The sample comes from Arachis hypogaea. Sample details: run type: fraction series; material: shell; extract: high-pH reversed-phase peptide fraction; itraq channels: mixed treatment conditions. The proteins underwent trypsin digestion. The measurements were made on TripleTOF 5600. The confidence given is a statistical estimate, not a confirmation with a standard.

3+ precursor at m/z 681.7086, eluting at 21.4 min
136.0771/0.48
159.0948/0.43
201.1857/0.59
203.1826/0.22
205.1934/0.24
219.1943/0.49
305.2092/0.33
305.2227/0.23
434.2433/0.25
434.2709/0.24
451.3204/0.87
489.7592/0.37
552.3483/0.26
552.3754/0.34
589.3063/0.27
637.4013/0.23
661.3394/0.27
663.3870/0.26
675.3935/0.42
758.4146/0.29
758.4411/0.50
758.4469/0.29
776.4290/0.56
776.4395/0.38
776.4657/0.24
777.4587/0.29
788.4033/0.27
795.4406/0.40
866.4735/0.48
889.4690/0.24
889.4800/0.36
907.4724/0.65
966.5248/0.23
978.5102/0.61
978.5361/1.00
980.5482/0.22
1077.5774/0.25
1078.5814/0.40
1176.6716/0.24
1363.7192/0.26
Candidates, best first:
#1 [iTRAQ8plex]-EAGITMAVVADQTK[iTRAQ8plex] with an M+1 precursor, probability 0.85
#2 something else, probability 0.15
Modified residues: an iTRAQ 8-plex tag on the N-terminus and an iTRAQ 8-plex tag on K14
Matched intensity: 46%
Bonds covered: 9 of 13
Neutral mass: 2042.104 Da (M+1 peak)
Identified fragments: y1 451.3204; y2 552.3754; y4 795.4406; y5 866.4735; b4 675.3935; b5 776.4395; b6 907.4724; b7 978.5361; b8 1077.5774; b9 1176.6716; y3-NH3 663.3870; b5-H2O 758.4411; b6-H2O 889.4800; intact tag 305.2092; b8 isotope 1078.5814